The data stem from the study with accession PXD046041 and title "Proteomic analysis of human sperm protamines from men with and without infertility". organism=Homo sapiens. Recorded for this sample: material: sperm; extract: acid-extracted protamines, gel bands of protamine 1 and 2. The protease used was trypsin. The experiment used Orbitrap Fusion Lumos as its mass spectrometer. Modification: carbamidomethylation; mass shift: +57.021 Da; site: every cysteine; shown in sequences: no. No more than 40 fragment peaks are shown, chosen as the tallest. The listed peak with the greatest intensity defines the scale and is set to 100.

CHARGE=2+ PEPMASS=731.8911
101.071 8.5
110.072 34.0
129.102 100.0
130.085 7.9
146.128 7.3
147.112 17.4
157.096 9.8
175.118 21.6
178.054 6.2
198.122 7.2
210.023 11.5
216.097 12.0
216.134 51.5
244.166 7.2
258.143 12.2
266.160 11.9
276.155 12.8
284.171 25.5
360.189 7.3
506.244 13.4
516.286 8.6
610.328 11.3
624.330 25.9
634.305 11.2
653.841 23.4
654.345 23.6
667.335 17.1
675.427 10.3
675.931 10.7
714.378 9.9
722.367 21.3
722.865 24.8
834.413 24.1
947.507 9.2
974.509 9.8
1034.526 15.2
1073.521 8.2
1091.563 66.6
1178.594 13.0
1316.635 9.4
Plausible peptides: {"GVSKGSISIQTEEK": "near certain, 99%"}
Calculated mass: 1461.7675 Da
Precursor mass error: +0.1 ppm
Bonds covered: 10 of 13
Residues whose order the peaks leave open: G1-V2, S8-I9, T11-E12
What each peak is: y1 = 147.112, y2 = 276.155, y4 = 506.244, y5 = 634.305, y7 = 834.413, y8 = 947.507, y9 = 1034.526, y10 = 1091.563, y11 2+ = 610.328, y12 2+ = 653.841, b2 = 157.096, b6 = 516.286, y1-NH3 = 130.085, y2-H2O = 258.143, a2 = 129.102, a3 = 216.134, int SKGS = 360.189, imm(Q) = 101.071, y12 2+ isotope = 654.345